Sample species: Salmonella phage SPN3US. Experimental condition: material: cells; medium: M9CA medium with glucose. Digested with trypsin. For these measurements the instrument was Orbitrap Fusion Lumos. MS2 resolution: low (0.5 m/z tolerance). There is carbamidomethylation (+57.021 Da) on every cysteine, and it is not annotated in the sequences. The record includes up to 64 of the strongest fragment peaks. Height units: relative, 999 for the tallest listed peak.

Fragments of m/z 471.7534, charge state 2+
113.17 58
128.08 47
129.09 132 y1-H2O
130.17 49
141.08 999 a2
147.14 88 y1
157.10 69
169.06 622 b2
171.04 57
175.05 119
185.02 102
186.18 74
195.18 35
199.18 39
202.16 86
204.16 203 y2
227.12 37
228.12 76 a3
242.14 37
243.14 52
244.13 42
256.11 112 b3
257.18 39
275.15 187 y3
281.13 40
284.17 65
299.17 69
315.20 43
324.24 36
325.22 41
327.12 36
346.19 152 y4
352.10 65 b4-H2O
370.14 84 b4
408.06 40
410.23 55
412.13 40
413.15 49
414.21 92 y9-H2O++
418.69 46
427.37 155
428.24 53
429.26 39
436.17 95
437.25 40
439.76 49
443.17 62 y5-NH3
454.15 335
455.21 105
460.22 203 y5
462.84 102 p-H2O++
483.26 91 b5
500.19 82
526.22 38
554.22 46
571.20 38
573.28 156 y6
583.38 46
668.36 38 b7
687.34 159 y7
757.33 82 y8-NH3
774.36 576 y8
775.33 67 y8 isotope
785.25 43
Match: (+26.02)-AASNLNAAGK 75%
Observed mass: 941.492 Da